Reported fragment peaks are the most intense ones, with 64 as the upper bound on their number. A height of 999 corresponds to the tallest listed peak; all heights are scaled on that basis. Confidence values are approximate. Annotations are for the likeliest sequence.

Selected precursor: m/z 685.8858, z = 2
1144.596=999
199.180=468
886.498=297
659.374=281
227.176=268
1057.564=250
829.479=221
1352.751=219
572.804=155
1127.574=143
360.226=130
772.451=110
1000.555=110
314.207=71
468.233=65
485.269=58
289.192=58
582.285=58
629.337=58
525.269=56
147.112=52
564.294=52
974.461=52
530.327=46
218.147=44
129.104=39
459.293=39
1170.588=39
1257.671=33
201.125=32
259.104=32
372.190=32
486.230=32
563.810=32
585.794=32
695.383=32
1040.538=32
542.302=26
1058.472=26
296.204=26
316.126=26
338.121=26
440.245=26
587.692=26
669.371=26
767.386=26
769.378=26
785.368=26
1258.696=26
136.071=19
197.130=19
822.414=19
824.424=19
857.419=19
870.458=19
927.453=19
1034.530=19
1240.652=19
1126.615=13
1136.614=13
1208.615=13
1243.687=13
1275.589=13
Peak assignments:
y1: 147.112
y2: 218.147
y3: 289.192
y4: 360.226
y5: 459.293
y6: 530.327
y7: 659.374
y8: 772.451
y9: 829.479
y10: 886.498
y11: 1000.555
y12: 1057.564
y13: 1144.596
y13++: 572.804
y14: 1257.671
y14++: 629.337
b2: 227.176
b3: 314.207
b5: 485.269
b6: 542.302
y1-H2O: 129.104
y2-NH3: 201.125
y12-NH3: 1040.538
y13-NH3: 1127.574
y13-NH3++: 564.294
y14-NH3: 1240.652
b6-NH3: 525.269
b7-NH3: 582.285
b8-NH3: 695.383
b9-NH3: 824.424
b13-NH3: 1136.614
a2: 199.180
internal SGN: 259.104
internal SGNG: 316.126
internal LSGN: 372.190
Shortlist: {"LLSGNGGIEAVAAAK": 0.99}
Formula: C59H103N17O20
Cleavages seen: 14 of 14
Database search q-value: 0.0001
Observed mass: 1369.757 Da
Order not fixed by the main ion series: none

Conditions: This one is from Actinidia chinensis. Sample conditions: material: extracellular vesicles from pollen; treatment: germinated pollen; medium: germination medium (10% sucrose, boric acid, calcium nitrate). The protein sample was treated with trypsin for digestion. Recorded on TripleTOF 6600.